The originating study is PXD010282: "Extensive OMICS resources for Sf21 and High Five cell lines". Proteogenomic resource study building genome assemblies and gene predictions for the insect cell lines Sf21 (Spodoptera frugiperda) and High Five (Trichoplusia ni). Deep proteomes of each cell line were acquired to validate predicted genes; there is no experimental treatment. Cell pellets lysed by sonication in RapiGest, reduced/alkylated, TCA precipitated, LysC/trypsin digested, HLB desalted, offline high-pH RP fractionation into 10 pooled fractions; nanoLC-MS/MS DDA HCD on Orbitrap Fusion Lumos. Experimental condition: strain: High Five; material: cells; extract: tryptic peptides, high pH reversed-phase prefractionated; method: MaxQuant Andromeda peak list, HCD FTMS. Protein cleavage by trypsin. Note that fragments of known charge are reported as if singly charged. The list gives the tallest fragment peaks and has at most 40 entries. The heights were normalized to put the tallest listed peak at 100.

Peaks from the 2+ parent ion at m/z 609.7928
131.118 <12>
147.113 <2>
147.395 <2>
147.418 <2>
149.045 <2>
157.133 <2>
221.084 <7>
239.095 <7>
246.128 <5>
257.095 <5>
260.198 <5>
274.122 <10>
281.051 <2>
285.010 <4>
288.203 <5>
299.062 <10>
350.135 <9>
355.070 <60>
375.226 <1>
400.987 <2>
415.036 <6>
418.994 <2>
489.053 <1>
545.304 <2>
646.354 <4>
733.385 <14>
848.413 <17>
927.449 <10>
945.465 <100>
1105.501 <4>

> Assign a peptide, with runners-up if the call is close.
LC(+57.02)PN(+0.98)STGAEIR [99%]

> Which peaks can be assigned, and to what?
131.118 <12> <?>
147.113 <2> <?>
147.395 <2> <?>
147.418 <2> <?>
149.045 <2> <?>
157.133 <2> <?>
221.084 <7> <?>
239.095 <7> <?>
246.128 <5> <a2>
257.095 <5> <?>
260.198 <5> <?>
274.122 <10> <b2>
281.051 <2> <?>
285.010 <4> <?>
288.203 <5> <y2>
299.062 <10> <?>
350.135 <9> <?>
355.070 <60> <?>
375.226 <1> <?>
400.987 <2> <?>
415.036 <6> <?>
418.994 <2> <?>
489.053 <1> <?>
545.304 <2> <y5>
646.354 <4> <y6>
733.385 <14> <y7>
848.413 <17> <y8>
927.449 <10> <y9-H2O>
945.465 <100> <y9>
1105.501 <4> <y10>

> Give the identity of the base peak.
m/z 945.465 is labelled y9, which refers to the last 9 residues (PNSTGAEIR), charge 1+.

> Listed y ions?
y2, y5, y6, y7, y8, y9 and y10.

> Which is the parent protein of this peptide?
26S proteasome regulatory subunit 7 (LOC118271650, A0A9R0D7L7, Spodoptera frugiperda), residues 377 to 387; number of other genes with the same peptide: 1.

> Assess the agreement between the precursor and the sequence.
The mass error is 0.0 ppm, as the calculated m/z is 609.7928.